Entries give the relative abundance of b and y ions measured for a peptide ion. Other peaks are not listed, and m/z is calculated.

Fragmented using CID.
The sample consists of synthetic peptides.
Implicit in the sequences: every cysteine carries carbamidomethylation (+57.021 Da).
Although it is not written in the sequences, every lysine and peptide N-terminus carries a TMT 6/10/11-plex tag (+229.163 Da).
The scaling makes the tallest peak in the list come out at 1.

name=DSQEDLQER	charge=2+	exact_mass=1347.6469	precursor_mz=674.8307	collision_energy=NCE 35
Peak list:
273.156|0.020 = y(4)^2
304.162|0.010 = y(2)
345.197|0.140 = b(1)
432.229|0.060 = b(2)
545.304|0.900 = y(4)
560.288|0.070 = b(3)
660.331|0.140 = y(5)
689.330|0.110 = b(4)
789.374|0.030 = y(6)
804.357|1.000 = b(5)
917.432|0.150 = y(7)
1004.464|0.180 = y(8)
1045.500|0.100 = b(7)
1174.542|0.120 = b(8)
//

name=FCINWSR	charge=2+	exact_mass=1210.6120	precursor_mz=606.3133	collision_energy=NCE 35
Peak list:
175.119|0.080 = y(1)
262.151|0.060 = y(2)
377.239|0.240 = b(1)
448.230|0.100 = y(3)
537.269|0.410 = b(2)
562.273|0.180 = y(4)
650.353|0.330 = b(3)
675.357|0.170 = y(5)
764.396|1.000 = b(4)
835.388|0.560 = y(6)
950.476|0.410 = b(5)
1037.508|0.430 = b(6)
//

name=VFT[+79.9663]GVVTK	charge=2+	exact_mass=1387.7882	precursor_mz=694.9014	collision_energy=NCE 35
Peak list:
329.239|0.110 = b(1)
376.276|0.300 = y(1)
476.307|0.140 = b(2)
477.323|0.260 = y(2)
530.786|0.020 = y(7)^2
576.392|0.460 = y(3)
657.321|0.070 = b(3)
675.460|0.090 = y(4)
714.343|0.040 = b(4)
732.482|1.000 = y(5)
813.411|0.280 = b(5)
912.479|0.150 = b(6)
913.496|0.060 = y(6)
1013.527|0.030 = b(7)
1060.564|0.060 = y(7)
//

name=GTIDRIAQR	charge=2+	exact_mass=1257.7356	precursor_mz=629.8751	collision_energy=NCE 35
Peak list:
287.192|0.031 = b(1)
303.178|0.092 = y(2)
322.204|0.046 = y(5)^2
374.215|0.046 = y(3)
386.729|0.046 = b(5)^2
388.239|0.062 = b(2)
443.271|0.031 = b(6)^2
478.790|0.077 = b(7)^2
486.783|0.031 = y(8)^2
487.299|0.492 = y(4)
501.323|0.077 = b(3)
542.819|0.569 = b(8)^2
616.350|1.000 = b(4)
643.400|0.508 = y(5)
758.427|0.015 = y(6)
772.451|0.046 = b(5)
885.536|0.031 = b(6)
956.573|0.077 = b(7)
972.559|0.015 = y(8)
1084.631|0.338 = b(8)
//

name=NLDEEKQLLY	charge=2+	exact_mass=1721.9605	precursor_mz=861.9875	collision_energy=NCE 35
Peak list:
344.213|0.060 = b(1)
457.297|0.040 = b(2)
572.324|0.350 = b(3)
594.337|0.120 = b(6)^2
658.367|0.630 = b(7)^2
701.367|0.180 = b(4)
714.909|1.000 = b(8)^2
771.451|0.830 = b(9)^2
830.409|0.120 = b(5)
893.566|0.100 = y(5)
1022.608|0.070 = y(6)
1151.651|0.260 = y(7)
1187.667|0.020 = b(6)
1266.678|0.070 = y(8)
1379.762|0.040 = y(9)
//

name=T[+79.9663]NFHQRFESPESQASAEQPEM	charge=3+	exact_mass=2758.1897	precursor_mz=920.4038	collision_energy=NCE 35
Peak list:
376.154|0.140 = y(3)
504.212|0.020 = y(4)
620.795|0.010 = b(7)^2
633.255|0.020 = y(5)
672.296|0.010 = b(3)
685.316|0.060 = b(8)^2
704.292|0.050 = y(6)
728.832|0.010 = b(9)^2
777.359|0.020 = b(10)^2
791.324|0.030 = y(7)
809.354|0.030 = b(4)
841.880|0.060 = b(11)^2
862.361|0.040 = y(8)
885.396|0.030 = b(12)^2
911.899|0.010 = y(16)^2
949.425|0.030 = b(13)^2
975.929|0.020 = y(17)^2
984.944|0.150 = b(14)^2
1028.460|0.030 = b(15)^2
1063.978|0.070 = b(16)^2
1077.452|0.010 = y(10)
1128.500|0.230 = b(17)^2
1175.014|0.010 = y(20)^2
1192.529|1.000 = b(18)^2
1303.547|0.020 = y(12)
1305.577|0.010 = b(20)^2
1390.579|0.010 = y(13)
//

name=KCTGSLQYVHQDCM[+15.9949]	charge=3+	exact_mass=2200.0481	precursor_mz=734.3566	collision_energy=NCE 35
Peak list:
326.084|0.059 = y(2)
424.757|0.029 = b(3)^2
441.111|0.029 = y(3)
496.784|0.088 = b(5)^2
553.326|0.147 = b(6)^2
569.169|0.088 = y(4)
587.428|0.353 = b(1)
617.355|0.706 = b(7)^2
648.771|0.177 = y(10)^2
677.282|0.088 = y(11)^2
698.887|0.941 = b(8)^2
706.228|0.294 = y(5)
748.421|1.000 = b(9)^2
805.297|0.029 = y(6)
807.821|0.029 = y(13)^2
816.950|0.588 = b(10)^2
880.980|0.323 = b(11)^2
938.493|0.412 = b(12)^2
968.360|0.029 = y(7)
1018.508|0.059 = b(13)^2
1495.834|0.029 = b(9)
//

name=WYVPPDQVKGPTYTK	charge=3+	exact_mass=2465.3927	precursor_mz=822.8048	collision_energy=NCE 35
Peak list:
376.276|0.030 = y(1)
416.250|0.060 = b(1)
477.323|0.020 = y(2)
579.313|0.180 = b(2)
626.887|0.050 = y(7)^2
640.387|0.020 = y(3)
676.421|0.030 = y(8)^2
678.381|0.330 = b(3)
740.450|0.400 = y(9)^2
741.434|0.070 = y(4)
786.453|0.110 = b(9)^2
797.964|0.030 = y(10)^2
814.964|0.020 = b(10)^2
838.487|0.040 = y(5)
846.490|0.040 = y(11)^2
895.509|1.000 = y(6)
914.014|0.010 = b(12)^2
944.551|0.090 = y(13)^2
987.514|0.120 = b(6)
995.546|0.010 = b(13)^2
1026.083|0.090 = y(14)^2
1115.572|0.010 = b(7)
1214.641|0.010 = b(8)
1252.767|0.020 = y(7)
//

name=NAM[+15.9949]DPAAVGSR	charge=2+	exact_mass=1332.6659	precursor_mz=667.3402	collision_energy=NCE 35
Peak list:
319.172|0.010 = y(3)
344.213|0.040 = b(1)
415.250|0.030 = b(2)
418.241|0.010 = y(4)
489.278|0.010 = y(5)
562.286|0.010 = b(3)
657.368|1.000 = y(7)
677.313|0.470 = b(4)
772.395|0.010 = y(8)
845.402|0.010 = b(6)
916.440|0.030 = b(7)
919.430|0.010 = y(9)
990.467|0.020 = y(10)
1015.508|0.030 = b(8)
//

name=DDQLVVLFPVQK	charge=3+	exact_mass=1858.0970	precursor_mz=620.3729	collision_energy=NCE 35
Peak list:
376.276|0.172 = y(1)
424.266|0.215 = y(5)^2
480.808|0.065 = y(6)^2
504.334|0.151 = y(2)
530.342|0.086 = y(7)^2
579.876|0.054 = y(8)^2
588.283|0.043 = b(3)
603.403|0.107 = y(3)
700.456|1.000 = y(4)
701.367|0.280 = b(4)
800.435|0.075 = b(5)
847.524|0.172 = y(5)
899.504|0.151 = b(6)
960.608|0.022 = y(6)
1012.588|0.161 = b(7)
1158.745|0.011 = y(8)
1159.656|0.236 = b(8)
//

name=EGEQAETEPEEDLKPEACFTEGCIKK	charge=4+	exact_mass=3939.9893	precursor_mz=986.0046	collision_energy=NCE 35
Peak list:
359.213|0.030 = b(1)
376.276|0.040 = y(1)
416.234|0.020 = b(2)
423.812|0.020 = y(3)^2
503.828|0.010 = y(4)^2
532.339|0.160 = y(5)^2
545.277|0.090 = b(3)
596.860|0.020 = y(6)^2
633.335|0.010 = y(12)^3
647.384|0.020 = y(7)^2
673.335|0.080 = b(4)
720.918|0.040 = y(8)^2
733.534|0.050 = y(2)
744.373|0.080 = b(5)
752.421|0.110 = y(13)^3
790.116|1.000 = y(14)^3
800.933|0.050 = y(9)^2
828.458|0.090 = y(15)^3
836.452|0.070 = y(10)^2
846.618|0.030 = y(3)
871.473|0.130 = y(16)^3
873.415|0.110 = b(6)
900.973|0.030 = y(11)^2
914.487|0.030 = y(17)^3
946.838|0.740 = y(18)^3
949.499|0.840 = y(12)^2
974.463|0.040 = b(7)
1006.648|0.020 = y(4)
1022.510|0.440 = b(14)^2
1023.534|0.200 = y(20)^3
1063.670|0.090 = y(5)
1066.549|0.020 = y(21)^3
1071.036|0.020 = b(15)^2
1090.228|0.050 = y(22)^3
1103.505|0.320 = b(8)
1128.128|0.110 = y(13)^2
1132.914|0.040 = y(23)^3
1135.557|0.060 = b(16)^2
1171.076|0.070 = b(17)^2
1175.928|0.020 = y(24)^3
1184.670|0.070 = y(14)^2
1189.248|0.080 = b(25)^3
1192.712|0.030 = y(6)
1194.935|0.140 = y(25)^3
1242.184|0.030 = y(15)^2
1251.091|0.040 = b(18)^2
1293.760|0.030 = y(7)
1306.705|0.030 = y(16)^2
1324.625|0.010 = b(19)^2
1329.601|0.050 = b(10)
1371.226|0.010 = y(17)^2
1375.149|0.010 = b(20)^2
1419.753|0.070 = y(18)^2
1439.671|0.070 = b(21)^2
1440.828|0.050 = y(8)
1458.643|0.040 = b(11)
1468.181|0.010 = b(22)^2
1484.274|0.020 = y(19)^2
1534.798|0.010 = y(20)^2
1548.197|0.010 = b(23)^2
1573.670|0.210 = b(12)
1600.859|0.010 = y(9)
1604.739|0.020 = b(24)^2
1671.896|0.010 = y(10)
1686.754|0.030 = b(13)
1897.992|0.040 = y(12)
//